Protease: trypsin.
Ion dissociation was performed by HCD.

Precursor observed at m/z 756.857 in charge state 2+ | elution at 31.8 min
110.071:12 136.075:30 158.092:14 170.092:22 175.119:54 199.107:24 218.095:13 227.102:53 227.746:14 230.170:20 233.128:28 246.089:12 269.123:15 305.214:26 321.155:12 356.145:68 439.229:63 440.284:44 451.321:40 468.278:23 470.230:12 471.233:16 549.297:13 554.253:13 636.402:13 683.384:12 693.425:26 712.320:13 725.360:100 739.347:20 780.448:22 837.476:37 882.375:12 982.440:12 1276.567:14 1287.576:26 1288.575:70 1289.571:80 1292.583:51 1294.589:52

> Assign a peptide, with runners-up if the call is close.
1. [TMTpro]-YM[Oxidation]WGTDTYR (confidence 99%)

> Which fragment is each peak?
[(439.229, "y3"), (175.119, "y1"), (440.284, "a1"), (136.075, "imm(Y)"), (305.214, "cleaved tag"), (468.278, "b1"), (269.123, "y4-NH3^2"), (158.092, "y1-NH3"), (554.253, "y4"), (712.320, "y6"), (321.155, "y2-NH3")]

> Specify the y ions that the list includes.
y1, y3, y4 and y6.

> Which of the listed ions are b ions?
b1.

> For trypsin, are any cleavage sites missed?
There are none.